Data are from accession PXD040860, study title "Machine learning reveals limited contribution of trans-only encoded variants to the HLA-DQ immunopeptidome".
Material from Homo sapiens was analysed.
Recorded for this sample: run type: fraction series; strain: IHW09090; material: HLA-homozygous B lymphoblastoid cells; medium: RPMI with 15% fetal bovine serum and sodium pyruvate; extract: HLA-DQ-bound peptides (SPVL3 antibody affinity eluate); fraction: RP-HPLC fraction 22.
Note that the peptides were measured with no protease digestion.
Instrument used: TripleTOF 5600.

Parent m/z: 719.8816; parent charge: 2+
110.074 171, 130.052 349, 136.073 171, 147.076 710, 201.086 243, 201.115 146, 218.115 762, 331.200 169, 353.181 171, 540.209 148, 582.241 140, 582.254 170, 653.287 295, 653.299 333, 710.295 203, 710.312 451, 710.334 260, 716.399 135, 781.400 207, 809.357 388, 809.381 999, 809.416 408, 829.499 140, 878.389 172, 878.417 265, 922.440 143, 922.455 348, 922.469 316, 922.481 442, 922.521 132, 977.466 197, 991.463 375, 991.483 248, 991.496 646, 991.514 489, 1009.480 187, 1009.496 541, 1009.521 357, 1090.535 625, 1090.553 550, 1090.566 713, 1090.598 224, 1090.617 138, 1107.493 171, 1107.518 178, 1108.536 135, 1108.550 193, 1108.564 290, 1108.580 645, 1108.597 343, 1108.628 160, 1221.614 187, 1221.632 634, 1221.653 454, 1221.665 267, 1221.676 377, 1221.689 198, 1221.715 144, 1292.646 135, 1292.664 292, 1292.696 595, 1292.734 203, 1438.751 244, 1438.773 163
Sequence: LSDEHAGVISVLAQ 0.99
Calculated monoisotopic mass: 1437.7464 Da
Error: +1.6 ppm
Share of listed intensity explained: 38%
Cleavages seen: 9 of 13
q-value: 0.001
Protein match: Ragulator complex protein LAMTOR5 (LAMTOR5, O43504)
Location: 37-50
Taxon: Homo sapiens
Precursor neutral mass: 1437.749 Da
Stretches of unproven order: L1-H5
Peak labels:
110.074 171 (Imm-H), 130.052 349 (y1-17), 136.073 171 (?), 147.076 710 (y1), 201.086 243 (y2-17), 201.115 146 (?), 218.115 762 (y2), 331.200 169 (y3), 353.181 171 (?), 540.209 148 (?), 582.241 140 (?), 582.254 170 (b5), 653.287 295 (b6), 653.299 333 (?), 710.295 203 (?), 710.312 451 (b7), 710.334 260 (?), 716.399 135 (?), 781.400 207 (?), 809.357 388 (?), 809.381 999 (b8), 809.416 408 (?), 829.499 140 (?), 878.389 172 (?), 878.417 265 (?), 922.440 143 (?), 922.455 348 (?), 922.469 316 (b9), 922.481 442 (?), 922.521 132 (?), 977.466 197 (?), 991.463 375 (?), 991.483 248 (b10-18), 991.496 646 (?), 991.514 489 (?), 1009.480 187 (?), 1009.496 541 (b10), 1009.521 357 (?), 1090.535 625 (?), 1090.553 550 (b11-18), 1090.566 713 (?), 1090.598 224 (?), 1090.617 138 (?), 1107.493 171 (?), 1107.518 178 (?), 1108.536 135 (?), 1108.550 193 (?), 1108.564 290 (b11), 1108.580 645 (?), 1108.597 343 (?), 1108.628 160 (?), 1221.614 187 (y12-17), 1221.632 634 (?), 1221.653 454 (b12), 1221.665 267 (?), 1221.676 377 (?), 1221.689 198 (?), 1221.715 144 (?), 1292.646 135 (?), 1292.664 292 (?), 1292.696 595 (b13), 1292.734 203 (?), 1438.751 244 (precursor), 1438.773 163 (?)